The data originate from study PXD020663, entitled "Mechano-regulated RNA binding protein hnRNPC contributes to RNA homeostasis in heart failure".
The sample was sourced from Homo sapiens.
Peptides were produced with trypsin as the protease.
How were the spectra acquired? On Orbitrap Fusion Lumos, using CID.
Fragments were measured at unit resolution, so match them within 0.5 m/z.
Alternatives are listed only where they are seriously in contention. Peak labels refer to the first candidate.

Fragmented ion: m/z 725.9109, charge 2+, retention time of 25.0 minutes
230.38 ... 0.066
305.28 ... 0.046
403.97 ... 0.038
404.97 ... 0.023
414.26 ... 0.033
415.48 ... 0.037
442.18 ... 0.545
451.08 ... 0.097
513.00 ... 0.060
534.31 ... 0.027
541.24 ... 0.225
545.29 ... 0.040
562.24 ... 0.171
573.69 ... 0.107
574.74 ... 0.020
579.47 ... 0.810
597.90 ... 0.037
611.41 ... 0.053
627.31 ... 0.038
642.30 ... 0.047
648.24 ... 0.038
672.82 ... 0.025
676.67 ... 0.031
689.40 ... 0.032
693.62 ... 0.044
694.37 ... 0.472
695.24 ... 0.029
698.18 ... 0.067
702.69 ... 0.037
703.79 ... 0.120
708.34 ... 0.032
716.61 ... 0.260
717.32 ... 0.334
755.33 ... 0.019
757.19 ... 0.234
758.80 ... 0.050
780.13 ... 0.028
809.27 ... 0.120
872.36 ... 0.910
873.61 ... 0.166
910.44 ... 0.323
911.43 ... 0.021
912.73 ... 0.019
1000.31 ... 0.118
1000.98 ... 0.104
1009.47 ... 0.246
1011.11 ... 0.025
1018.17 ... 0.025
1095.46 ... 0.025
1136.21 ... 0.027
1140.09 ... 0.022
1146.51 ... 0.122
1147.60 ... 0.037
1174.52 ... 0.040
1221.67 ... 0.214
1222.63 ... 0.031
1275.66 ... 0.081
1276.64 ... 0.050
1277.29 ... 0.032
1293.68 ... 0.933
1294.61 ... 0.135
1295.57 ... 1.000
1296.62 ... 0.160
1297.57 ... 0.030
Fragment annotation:
a1: 414.26
b1: 442.18
y1: 451.08
b2: 541.24
y2-NH3: 562.24
y2: 579.47
b3: 642.30
y3: 694.37
y3 isotope: 695.24
prec-H2O++: 716.61
b4: 757.19
y4: 809.27
b5: 872.36
y5: 910.44
y5 isotope: 911.43
b6: 1000.31
y6: 1009.47
Best match: (tmtpro)-HVTDDQK(tmtpro)
Chance of being right: 0.99
Elemental formula: C50[13C]14H105N13[15N]4O20
Explained intensity: 50%
Protein: Adenylyl cyclase-associated protein 2 (CAP2, P40123)
Protein's organism: Homo sapiens
Observed mass: 1449.807 Da
Order not shown by the fragments: none